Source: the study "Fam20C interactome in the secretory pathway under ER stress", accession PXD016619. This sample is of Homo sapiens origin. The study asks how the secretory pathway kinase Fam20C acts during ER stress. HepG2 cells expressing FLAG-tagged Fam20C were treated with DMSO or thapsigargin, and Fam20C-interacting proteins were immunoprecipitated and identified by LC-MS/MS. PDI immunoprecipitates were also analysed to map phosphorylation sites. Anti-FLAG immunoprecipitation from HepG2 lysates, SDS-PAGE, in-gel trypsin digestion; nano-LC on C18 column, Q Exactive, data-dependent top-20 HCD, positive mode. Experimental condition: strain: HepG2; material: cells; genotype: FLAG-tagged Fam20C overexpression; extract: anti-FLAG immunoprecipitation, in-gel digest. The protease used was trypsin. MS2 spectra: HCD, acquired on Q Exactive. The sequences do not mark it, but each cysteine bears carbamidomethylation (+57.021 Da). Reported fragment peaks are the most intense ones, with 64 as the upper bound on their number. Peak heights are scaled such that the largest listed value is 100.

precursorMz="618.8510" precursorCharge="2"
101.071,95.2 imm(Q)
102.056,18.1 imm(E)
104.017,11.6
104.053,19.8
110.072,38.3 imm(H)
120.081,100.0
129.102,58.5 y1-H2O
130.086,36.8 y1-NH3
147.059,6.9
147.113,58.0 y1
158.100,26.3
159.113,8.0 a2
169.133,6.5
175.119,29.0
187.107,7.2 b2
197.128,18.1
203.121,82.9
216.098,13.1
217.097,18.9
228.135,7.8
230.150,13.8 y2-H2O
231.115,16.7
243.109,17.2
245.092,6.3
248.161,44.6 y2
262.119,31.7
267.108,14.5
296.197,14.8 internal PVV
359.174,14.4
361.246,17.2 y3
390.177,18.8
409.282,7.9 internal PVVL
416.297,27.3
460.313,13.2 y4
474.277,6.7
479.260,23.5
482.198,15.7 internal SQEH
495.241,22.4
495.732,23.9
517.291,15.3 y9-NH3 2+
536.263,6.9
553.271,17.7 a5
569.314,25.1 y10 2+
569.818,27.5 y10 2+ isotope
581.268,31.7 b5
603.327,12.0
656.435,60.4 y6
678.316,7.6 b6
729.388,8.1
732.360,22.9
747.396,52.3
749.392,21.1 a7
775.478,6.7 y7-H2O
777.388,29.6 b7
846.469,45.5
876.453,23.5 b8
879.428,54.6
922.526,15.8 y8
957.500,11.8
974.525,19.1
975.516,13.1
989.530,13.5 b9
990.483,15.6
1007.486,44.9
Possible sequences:
1. VSQEHPVVLTK 0.99
Modified residues: none; Chemical formula: C55H93N15O17; Calculated mass: 1235.6874 Da; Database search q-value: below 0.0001; Protein match: Carbamoyl-phosphate synthase [ammonia], mitochondrial (CPS1, P31327); Location: 1158-1168; Organism: Homo sapiens